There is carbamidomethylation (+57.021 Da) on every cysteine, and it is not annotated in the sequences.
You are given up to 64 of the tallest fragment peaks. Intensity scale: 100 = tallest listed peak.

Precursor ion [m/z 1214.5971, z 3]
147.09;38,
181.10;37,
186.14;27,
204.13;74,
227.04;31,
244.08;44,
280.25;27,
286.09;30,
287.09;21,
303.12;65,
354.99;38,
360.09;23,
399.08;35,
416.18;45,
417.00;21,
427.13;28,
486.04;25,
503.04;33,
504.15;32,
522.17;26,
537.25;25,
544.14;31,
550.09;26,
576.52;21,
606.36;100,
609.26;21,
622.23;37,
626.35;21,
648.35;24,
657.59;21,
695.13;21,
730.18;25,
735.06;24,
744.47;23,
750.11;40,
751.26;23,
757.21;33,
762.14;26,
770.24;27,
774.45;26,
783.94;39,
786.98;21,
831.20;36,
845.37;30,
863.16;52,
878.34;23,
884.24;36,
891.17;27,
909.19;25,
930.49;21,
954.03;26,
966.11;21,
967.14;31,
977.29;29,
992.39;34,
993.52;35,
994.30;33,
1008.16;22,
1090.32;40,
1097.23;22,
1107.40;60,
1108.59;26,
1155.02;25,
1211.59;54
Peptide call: DGYGQTQLMIEDQSLSDTFLSTPEQTVIQIVGK, probability 0.90
PTMs: none
Error: -3.4 ppm
Explained intensity: 38%
Cleavages seen: 12 of 32
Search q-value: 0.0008
Source protein: Aspartyl-tRNA synthetase, mitochondrial, isoform D (AspRS-m, M9PDL2)
Species: Drosophila melanogaster
Precursor neutral mass: 3640.769 Da
Assigned peaks:
- y1, 147.09
- y2, 204.13
- y3, 303.12
- y4, 416.18
- y5, 544.14
- y11, 1211.59
- y11 2+, 606.36
- b6, 622.23
- b7, 750.11
- b8, 863.16
- b10, 1107.40
- b16 2+, 884.24
- b18 2+, 992.39
- b5-H2O, 503.04
- b9-NH3, 977.29
- b7 isotope, 751.26
- b10 isotope, 1108.59

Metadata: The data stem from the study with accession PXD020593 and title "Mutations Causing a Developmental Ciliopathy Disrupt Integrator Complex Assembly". Organisms in this study: Drosophila melanogaster and Homo sapiens. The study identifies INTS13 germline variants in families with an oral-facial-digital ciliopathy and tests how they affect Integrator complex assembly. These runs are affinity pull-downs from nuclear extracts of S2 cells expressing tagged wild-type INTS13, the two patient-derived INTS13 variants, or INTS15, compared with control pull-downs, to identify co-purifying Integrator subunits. Experimental condition: strain: S2. The digestion used trypsin. The measurements were made on Orbitrap Fusion. Low-resolution MS/MS; allow 0.5 m/z on fragment masses.